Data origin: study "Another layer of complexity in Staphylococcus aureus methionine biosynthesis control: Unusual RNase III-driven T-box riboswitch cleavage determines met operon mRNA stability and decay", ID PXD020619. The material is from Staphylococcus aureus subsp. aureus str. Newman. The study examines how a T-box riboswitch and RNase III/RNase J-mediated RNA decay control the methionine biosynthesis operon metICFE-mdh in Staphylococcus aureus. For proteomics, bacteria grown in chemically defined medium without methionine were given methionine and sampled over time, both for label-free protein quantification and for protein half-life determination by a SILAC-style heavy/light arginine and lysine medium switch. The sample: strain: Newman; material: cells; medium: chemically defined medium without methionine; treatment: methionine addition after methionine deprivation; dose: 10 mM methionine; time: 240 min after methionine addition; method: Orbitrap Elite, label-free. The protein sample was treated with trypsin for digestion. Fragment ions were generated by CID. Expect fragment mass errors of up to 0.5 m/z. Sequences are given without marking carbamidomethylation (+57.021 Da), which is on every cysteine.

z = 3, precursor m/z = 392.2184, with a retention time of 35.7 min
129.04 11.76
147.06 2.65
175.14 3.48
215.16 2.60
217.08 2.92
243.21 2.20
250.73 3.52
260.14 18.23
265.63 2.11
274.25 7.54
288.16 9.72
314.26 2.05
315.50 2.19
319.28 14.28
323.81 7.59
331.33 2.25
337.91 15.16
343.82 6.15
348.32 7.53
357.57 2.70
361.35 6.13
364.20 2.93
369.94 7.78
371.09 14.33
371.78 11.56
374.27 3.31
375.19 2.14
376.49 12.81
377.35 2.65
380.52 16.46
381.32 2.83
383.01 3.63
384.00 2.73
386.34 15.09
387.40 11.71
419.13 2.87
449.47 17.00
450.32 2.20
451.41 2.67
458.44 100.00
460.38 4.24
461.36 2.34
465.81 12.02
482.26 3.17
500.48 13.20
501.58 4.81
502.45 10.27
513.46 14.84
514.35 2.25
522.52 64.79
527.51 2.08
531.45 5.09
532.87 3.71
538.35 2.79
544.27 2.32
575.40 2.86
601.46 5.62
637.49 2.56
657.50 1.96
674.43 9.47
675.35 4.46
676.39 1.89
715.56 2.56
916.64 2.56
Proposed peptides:
#1 MKYDHLLVR, 0.99
Calculated monoisotopic mass: 1173.6328 Da | Error: +0.4 ppm | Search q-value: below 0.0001 | Protein: Probable tRNA sulfurtransferase (thiI, A6QHP9) | Position in protein: 1-9 | Protein's organism: Staphylococcus aureus | Residues whose order the peaks leave open: Y3-D4
Fragment assignments:
- 175.14: y1+
- 243.21: b2-NH3+
- 250.73: y4++
- 260.14: b2+
- 274.25: y2+
- 319.28: y5++
- 449.47: y7-H2O++
- 451.41: b7++
- 458.44: y7++
- 500.48: y4+
- 501.58: y4+ M+1
- 513.46: y8-H2O++
- 522.52: y8++
- 538.35: b4+
- 637.49: y5+